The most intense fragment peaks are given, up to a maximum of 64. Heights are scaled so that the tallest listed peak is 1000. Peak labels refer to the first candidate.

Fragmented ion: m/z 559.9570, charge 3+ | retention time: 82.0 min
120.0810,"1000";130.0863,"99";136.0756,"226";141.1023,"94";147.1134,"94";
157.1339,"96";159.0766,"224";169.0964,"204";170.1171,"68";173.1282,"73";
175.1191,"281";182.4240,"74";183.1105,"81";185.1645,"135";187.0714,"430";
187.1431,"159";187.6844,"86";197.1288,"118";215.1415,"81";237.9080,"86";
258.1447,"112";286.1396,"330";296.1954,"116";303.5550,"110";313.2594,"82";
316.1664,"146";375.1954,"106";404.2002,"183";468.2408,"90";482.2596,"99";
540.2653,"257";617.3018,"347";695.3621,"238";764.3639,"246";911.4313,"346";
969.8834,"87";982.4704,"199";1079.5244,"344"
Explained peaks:
* 120.0810 = Imm-F
* 187.0714 = b(2)
* 617.3018 = y(5)
* 911.4313 = y(7)
* 1079.5244 = y(9)
* 286.1396 = b(3)
* 175.1191 = y(1)
* 540.2653 = y(9)++
* 764.3639 = y(6)
* 159.0766 = a(2)
* 169.0964 = int. PA
* 982.4704 = y(8)
* 316.1664 = int. PAF
* 197.1288 = int. VP
* 258.1447 = a(3)
* 375.1954 = y(3)
* 482.2596 = b(5)-H2O
* 141.1023 = int. PA-CO
Assignment: DAVITVPAFFNQAER, 0.99
Elemental formula: C76H116N20O23
Monoisotopic mass: 1676.8522 Da
Matched intensity: 68%
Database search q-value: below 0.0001
Protein match: Hypoxia up-regulated protein 1 (HYOU1, A0A3Q1MJM1)
Protein positions: 218-232
Species: Bos taurus
Measured neutral mass: 1676.849 Da
Residues the ladder does not order: D1-A2, I4-V6, N11-Q12, A13-E14

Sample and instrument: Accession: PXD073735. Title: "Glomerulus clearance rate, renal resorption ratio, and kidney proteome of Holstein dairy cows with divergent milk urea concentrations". Sample origin: Bos taurus. Protein digestion was performed with trypsin. Instrument | Q Exactive HF.